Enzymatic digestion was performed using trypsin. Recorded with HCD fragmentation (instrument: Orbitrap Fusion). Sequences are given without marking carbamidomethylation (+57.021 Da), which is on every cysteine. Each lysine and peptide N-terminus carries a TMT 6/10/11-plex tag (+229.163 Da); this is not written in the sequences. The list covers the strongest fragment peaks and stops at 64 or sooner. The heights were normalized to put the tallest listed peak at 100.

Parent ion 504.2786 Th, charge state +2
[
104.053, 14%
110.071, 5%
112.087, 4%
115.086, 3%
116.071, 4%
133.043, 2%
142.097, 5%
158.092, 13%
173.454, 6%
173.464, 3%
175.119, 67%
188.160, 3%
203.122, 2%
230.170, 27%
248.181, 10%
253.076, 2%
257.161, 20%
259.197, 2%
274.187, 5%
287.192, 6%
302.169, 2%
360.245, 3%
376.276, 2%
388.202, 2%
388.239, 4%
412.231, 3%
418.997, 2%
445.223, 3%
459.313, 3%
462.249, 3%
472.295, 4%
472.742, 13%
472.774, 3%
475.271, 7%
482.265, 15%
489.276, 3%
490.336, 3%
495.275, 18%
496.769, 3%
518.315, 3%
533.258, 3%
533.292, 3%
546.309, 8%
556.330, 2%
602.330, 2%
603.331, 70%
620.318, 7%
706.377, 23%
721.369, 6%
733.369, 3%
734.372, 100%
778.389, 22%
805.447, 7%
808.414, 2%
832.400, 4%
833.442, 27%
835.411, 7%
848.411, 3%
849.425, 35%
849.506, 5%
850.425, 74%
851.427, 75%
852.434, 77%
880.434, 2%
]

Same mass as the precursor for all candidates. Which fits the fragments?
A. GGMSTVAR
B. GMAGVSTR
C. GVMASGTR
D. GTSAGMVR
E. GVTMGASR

The answer is D. Matched b and y ions: 4 for A, 5 for B, 4 for C, 13 for D and 4 for E.

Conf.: 99%
Fragment matches: 175.119 [y1 +R]; 274.187 [y2 +V]; 462.249 [y4 +GM]; 533.292 [y5 +A]; 620.318 [y6 +S]; 721.369 [y7 +T]; 287.192 [b1 +G]; 388.239 [b2 +T]; 475.271 [b3 +S]; 546.309 [b4 +A]; 603.331 [b5 +G]; 734.372 [b6 +M]; 833.442 [b7 +V]; 158.092 [y1-17]; 257.161 [y2-17]; 388.202 [y3-17]; 445.223 [y4-17]; 259.197 [a1]; 360.245 [a2]; 518.315 [a4]; 706.377 [a6]; 805.447 [a7]; 495.275 [precursor-18^2]; 104.053 [imm(M)]; 112.087 [imm(R-17)]; 230.170 [whole tag]